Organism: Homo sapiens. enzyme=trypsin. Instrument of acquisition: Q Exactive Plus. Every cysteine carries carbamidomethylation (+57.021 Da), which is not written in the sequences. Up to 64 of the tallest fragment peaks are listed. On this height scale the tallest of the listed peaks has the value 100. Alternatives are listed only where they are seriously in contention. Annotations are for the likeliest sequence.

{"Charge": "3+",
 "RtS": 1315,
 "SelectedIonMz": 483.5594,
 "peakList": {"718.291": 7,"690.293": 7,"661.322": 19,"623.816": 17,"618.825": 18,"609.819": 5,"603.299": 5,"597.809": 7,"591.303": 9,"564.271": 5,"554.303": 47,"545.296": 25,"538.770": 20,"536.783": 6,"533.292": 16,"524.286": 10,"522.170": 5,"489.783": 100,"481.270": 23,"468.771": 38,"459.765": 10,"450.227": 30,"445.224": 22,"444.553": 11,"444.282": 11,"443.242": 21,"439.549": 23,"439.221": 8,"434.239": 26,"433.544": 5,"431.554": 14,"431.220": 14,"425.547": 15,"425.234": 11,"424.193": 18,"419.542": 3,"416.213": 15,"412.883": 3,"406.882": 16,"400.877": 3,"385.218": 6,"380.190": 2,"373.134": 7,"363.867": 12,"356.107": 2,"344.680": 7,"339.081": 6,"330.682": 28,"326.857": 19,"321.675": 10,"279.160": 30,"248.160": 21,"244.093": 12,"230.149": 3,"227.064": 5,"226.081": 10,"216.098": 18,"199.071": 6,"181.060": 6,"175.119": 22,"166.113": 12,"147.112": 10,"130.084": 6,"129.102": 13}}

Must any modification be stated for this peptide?
Modified: yes (phosphorylation on S7).

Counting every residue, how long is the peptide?
Length: 11 residues.

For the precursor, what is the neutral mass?
1447.656 Da = 3 × (m/z − 1.00728).

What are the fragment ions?
y1 +R 175.119, y2^2+ +R 166.113, y4^2+ +PE 279.160, y8^2+ 538.770, b2 +NE 244.093, b3 +E 373.134, y8-98^2+ 489.783, y9-98^2+ 554.303, y10-98^2+ 618.825, b2-18 226.081, b2-17 227.064, b3-17 356.107, a2 216.098

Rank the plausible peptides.
NEEPVRS(ph)PERR
Certainty: confident, 99%

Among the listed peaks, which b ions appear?
b2 and b3.

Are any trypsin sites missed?
2 left uncut: after R6 and R10.

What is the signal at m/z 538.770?
The ion y8^2+ accounts for m/z 538.770: the last 8 residues (PVRSPERR), charge 2+.